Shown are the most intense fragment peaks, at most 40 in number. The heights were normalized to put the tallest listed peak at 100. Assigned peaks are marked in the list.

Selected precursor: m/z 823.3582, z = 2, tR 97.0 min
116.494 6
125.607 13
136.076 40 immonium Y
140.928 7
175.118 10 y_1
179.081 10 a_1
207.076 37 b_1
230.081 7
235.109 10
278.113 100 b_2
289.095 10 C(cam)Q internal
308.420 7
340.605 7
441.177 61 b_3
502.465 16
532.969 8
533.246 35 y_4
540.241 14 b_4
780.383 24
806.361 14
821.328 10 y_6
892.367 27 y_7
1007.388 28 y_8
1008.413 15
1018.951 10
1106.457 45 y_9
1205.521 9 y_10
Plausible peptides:
1. (carb)-YAYVVDAC(cam)QPTC(cam)R - 90%
Modified residues: carbamylation on the N-terminus, carbamidomethylation on C8 and carbamidomethylation on C12
Chemical formula: C69H104N20O23S2
Calculated mass: 1644.7025 Da
Share of listed intensity explained: 75%
Backbone bonds with an ion: 9 of 12
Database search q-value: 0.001
From protein: Mucin-5B (MUC5B, Q9HC84)
Protein's organism: Homo sapiens
Residues whose order the peaks leave open: C8-Q9, P10-C12

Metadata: The study's record names Mycobacterium tuberculosis and Homo sapiens. Recorded for this sample: extract: FASP tryptic digest. The proteins were cleaved with trypsin. Recorded with HCD fragmentation (instrument: Q Exactive).